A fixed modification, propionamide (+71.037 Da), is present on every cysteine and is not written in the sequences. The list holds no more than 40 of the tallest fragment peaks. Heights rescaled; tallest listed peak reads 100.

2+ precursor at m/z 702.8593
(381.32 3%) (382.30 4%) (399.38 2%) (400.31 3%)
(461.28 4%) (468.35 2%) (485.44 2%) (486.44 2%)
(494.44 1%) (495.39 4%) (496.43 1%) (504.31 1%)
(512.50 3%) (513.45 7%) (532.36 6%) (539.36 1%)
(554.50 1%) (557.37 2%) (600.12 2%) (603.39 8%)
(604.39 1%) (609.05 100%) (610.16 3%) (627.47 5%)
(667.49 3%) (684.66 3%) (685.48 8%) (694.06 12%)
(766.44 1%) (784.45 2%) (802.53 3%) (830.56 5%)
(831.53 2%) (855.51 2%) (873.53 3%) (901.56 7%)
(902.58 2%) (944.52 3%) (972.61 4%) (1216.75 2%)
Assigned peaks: y5 (461.28), y6 (532.36), y7 (603.39), y9 (830.56), y10 (901.56), y11 (972.61), y13 (1216.75), y13^2 (609.05), b5 (504.31), b8 (802.53), b9 (873.53), b10 (944.52), b6-18 (557.37), b8-18 (784.45), b9-18 (855.51), y8-17 or b7-18 (685.48), precursor-18^2 (694.06), y7 isotope (604.39), y9 isotope (831.53), y10 isotope (902.58)
Possible sequences:
- STPFAAQVAAGDAAK: very strong
Matched intensity: 76%
Bond coverage: 7 of 14
Measured neutral mass: 1403.704 Da

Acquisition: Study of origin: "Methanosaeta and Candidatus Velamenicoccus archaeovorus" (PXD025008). Conditions of this sample: run type: fraction series; organism: Methanosaeta and Candidatus Velamenicoccus archaeovorus (enrichment culture); material: cells; medium: methanogenic medium with limonene as carbon source; extract: 10 000 S pellet (10kS cells); fraction: gel slice 10. Enzyme: trypsin. How were the spectra acquired? On LTQ Orbitrap Velos, using CID. Expect fragment mass errors of up to 0.5 m/z.